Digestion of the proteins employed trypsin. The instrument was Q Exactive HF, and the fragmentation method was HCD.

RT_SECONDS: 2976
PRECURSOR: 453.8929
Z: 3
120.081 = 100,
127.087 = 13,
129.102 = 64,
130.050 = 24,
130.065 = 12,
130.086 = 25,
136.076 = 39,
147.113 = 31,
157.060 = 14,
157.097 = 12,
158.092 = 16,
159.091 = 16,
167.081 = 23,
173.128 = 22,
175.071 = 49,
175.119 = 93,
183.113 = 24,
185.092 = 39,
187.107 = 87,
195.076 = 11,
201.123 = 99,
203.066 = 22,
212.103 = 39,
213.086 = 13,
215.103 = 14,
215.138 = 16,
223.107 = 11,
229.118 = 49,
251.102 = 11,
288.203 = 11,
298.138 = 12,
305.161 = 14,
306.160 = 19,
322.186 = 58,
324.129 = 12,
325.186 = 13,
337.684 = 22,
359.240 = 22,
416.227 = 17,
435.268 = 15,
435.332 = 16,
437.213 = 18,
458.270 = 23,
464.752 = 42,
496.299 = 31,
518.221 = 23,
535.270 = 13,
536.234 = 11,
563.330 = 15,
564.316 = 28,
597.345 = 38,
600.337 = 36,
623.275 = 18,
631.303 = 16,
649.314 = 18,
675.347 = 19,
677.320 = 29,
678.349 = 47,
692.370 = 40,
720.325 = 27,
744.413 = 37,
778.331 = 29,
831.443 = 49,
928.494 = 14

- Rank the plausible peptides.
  {"LKDWPPGEDFR": 0.95}

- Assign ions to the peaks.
  m/z 175.119: y1
m/z 322.186: y2
m/z 437.213: y3
m/z 623.275: y5
m/z 720.325: y6
m/z 158.092: y1-17
m/z 305.161: y2-17
m/z 120.081: imm F
m/z 159.091: imm W
Likely also present: DSLDPSFTHALR, 3+, precursor 453.56. Ions: b2 203.066, y2 288.203, y3 359.240, y4 496.299, y5 597.345, y6 744.413, y7 831.443, y8 928.494